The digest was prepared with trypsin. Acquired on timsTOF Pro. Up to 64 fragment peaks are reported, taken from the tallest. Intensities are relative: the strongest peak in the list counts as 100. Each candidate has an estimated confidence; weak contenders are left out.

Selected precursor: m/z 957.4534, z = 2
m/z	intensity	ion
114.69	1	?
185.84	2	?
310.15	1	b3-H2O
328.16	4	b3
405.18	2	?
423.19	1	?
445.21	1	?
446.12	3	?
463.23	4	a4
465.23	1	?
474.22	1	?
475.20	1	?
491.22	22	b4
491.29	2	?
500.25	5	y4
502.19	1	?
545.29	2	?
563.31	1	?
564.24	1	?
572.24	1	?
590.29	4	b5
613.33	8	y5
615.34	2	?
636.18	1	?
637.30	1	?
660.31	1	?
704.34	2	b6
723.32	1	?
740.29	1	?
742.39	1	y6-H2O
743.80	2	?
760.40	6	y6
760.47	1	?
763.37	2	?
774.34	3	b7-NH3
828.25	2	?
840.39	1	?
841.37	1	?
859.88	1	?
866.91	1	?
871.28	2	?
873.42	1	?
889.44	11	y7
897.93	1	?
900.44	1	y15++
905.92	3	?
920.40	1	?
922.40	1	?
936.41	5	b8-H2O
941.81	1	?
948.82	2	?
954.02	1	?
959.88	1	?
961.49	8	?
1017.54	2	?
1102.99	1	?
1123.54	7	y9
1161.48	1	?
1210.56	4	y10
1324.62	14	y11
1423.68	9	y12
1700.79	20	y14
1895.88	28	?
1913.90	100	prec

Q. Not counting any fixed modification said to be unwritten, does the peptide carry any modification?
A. Negative.

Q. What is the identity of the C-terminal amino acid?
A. Residue: lysine (K).

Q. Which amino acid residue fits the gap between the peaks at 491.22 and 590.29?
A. Between the peaks lies a gap of 99.07, matching valine (V), for which the residue mass is 99.07.

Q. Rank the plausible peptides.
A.
* NVNYVNSYAEFIESHK, probability 0.99

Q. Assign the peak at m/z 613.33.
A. What appears at m/z 613.33 is y5, namely the last 5 residues (IESHK), charge 1+.